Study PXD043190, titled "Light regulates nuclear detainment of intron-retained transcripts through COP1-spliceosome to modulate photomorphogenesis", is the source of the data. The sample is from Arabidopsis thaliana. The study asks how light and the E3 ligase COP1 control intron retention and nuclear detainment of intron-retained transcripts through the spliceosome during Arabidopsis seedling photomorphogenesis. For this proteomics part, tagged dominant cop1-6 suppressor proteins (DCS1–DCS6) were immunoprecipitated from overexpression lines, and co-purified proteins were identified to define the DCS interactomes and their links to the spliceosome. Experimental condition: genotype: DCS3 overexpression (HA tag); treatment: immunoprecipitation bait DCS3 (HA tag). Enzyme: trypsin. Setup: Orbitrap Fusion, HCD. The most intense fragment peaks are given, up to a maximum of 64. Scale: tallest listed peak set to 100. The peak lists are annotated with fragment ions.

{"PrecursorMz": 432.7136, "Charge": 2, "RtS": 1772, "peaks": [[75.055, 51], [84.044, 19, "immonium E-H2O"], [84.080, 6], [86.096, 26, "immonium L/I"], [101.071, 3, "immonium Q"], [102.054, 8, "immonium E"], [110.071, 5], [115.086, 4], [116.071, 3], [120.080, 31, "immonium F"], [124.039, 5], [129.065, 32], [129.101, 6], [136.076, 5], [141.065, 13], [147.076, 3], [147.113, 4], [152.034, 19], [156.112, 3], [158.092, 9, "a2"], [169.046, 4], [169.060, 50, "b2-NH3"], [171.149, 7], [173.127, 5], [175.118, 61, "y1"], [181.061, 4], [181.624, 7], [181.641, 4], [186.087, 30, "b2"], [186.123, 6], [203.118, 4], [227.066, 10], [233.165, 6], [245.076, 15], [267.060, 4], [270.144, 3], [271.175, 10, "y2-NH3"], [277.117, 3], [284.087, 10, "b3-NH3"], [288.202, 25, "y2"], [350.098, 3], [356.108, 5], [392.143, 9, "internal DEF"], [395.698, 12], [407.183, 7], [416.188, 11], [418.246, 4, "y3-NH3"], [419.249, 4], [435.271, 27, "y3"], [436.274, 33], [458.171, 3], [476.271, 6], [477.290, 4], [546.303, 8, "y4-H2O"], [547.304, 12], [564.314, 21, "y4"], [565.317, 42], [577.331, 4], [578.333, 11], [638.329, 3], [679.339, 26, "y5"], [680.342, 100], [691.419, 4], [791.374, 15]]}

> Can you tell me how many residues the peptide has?
Length: 7 residues.

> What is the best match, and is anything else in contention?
{"GQDEFIR": "secure"}

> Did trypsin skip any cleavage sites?
It has none.

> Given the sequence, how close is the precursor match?
The calculated m/z is 432.7141, so the error is -1.3 ppm.